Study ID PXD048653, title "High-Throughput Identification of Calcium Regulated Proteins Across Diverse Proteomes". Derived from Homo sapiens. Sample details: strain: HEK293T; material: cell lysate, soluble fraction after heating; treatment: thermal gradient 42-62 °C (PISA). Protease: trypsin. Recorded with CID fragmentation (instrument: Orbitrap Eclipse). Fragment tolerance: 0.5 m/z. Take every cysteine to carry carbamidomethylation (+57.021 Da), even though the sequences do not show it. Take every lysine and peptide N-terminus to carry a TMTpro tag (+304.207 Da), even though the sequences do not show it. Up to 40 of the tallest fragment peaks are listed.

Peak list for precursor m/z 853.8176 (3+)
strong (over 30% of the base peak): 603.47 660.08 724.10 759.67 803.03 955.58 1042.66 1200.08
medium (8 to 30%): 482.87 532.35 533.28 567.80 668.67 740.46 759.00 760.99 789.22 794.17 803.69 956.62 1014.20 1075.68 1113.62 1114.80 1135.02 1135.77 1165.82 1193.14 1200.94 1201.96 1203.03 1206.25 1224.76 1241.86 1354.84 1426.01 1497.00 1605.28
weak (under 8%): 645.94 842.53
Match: KVQVAALQASPPLDQDDR
How sure: 0.99
Other candidates: nothing close
Mods: only the fixed ones; Chemical formula: C99[13C]14H189N27[15N]4O35; Theoretical neutral mass: 2558.4313 Da; Matched intensity: 75%; Bonds covered: 11 of 17; Source protein: Tight junction protein 2 (TJP2, Q9UDY2); Residues: 121-138; Species: Homo sapiens; Order not shown by the fragments: K1-Q3, P11-D14, Q15-D16
Matched peaks:
482.87: b(3)²⁺
533.28: y(4)
603.47: b(6)²⁺
660.08: b(7)²⁺
724.10: b(8)²⁺
759.67: b(9)²⁺
794.17: b(10)-H2O²⁺
803.03: b(10)²⁺
842.53: b(11)-H2O²⁺
955.58: y(8)
956.62: y(8) 13C
1014.20: b(14)²⁺
1042.66: y(9)
1113.62: y(10)
1114.80: y(10) 13C
1135.02: b(5)
1135.77: b(16)²⁺
1193.14: b(17)²⁺
1224.76: y(11)-NH3
1241.86: y(11)
1354.84: y(12)
1426.01: y(13)
1497.00: y(14)
1605.28: b(10)